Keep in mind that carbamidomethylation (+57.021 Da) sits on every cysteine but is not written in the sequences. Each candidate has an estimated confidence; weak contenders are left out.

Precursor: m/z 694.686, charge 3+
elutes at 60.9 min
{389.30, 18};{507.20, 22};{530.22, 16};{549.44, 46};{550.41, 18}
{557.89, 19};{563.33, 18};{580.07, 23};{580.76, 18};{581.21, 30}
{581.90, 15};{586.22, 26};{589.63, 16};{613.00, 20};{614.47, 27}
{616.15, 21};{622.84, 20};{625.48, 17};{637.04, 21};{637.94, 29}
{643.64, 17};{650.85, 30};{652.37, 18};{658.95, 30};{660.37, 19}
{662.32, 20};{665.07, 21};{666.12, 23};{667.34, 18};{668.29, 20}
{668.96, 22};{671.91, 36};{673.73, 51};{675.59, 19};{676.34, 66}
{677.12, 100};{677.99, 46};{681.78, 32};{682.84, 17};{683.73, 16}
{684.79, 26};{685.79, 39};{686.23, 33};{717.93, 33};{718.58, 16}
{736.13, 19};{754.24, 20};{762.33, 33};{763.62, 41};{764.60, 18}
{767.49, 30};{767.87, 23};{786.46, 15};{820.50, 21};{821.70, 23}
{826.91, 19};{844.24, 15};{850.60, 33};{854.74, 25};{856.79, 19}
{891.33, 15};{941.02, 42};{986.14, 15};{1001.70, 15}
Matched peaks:
m/z 549.44: y4
m/z 762.33: y12^2 or y6
m/z 717.93: b12^2
m/z 767.49: b13^2
m/z 550.41: y4 iso1
m/z 389.30: y3
m/z 891.33: y14^2 or y7
m/z 786.46: b7
Candidates:
#1 AMVEELLKNYENVCTLR | 90%
Chemical formula: C89H148N24O29S2 | Intensity explained: 13% | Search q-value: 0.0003 | Precursor neutral mass: 2081.036 Da

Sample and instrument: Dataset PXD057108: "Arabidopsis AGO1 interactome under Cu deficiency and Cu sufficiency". This sample is of Arabidopsis thaliana origin. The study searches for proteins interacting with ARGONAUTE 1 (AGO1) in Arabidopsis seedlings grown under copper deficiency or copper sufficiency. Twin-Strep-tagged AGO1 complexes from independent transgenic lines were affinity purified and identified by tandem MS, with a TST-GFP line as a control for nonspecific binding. Conditions of this sample: strain: Col-0; material: seedlings; time: 12 days growth; extract: Strep-Tactin affinity purification of TST-AGO1 complexes. Proteolytic enzyme: trypsin. Fragment spectra were generated by CID and measured on Orbitrap Fusion. Expect fragment mass errors of up to 0.5 m/z.